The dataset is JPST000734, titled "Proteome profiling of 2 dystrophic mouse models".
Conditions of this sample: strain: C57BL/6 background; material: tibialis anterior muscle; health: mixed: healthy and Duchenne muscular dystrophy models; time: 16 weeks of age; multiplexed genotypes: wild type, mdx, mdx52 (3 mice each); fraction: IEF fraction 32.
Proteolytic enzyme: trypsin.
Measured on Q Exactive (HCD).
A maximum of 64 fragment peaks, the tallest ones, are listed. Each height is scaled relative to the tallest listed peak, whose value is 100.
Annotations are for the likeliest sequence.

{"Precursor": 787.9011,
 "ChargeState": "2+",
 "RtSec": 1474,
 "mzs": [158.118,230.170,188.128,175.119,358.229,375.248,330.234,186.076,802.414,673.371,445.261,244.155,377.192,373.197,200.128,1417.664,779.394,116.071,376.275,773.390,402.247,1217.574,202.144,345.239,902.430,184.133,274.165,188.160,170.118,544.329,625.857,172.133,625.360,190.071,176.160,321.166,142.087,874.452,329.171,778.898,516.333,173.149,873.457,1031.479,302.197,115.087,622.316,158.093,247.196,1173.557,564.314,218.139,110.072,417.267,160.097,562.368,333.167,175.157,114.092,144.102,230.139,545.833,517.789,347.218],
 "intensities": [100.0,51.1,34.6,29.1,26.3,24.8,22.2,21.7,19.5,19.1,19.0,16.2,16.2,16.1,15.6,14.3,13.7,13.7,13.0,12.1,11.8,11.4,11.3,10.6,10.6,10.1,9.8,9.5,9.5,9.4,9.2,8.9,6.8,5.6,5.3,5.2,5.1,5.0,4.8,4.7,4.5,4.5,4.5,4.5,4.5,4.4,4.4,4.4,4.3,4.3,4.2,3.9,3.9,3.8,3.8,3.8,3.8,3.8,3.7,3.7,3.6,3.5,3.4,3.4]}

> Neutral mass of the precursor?
Result 1573.788 Da; calc: (m/z − 1.00728) × 2.

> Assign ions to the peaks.
158.093 y1-NH3
175.119 y1
230.170 whole tag
330.234 a1
358.229 b1
402.247 y3
417.267 a2
445.261 b2
516.333 a3
544.329 b3
673.371 b4
773.390 y7
778.898 prec-H2O 2+
779.394 prec-NH3 2+
802.414 b5
873.457 b6
902.430 y8
1031.479 y9
1173.557 b9
1217.574 y11

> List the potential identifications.
#1 [TMT6plex]-QSVEEANGENLR, probability 0.99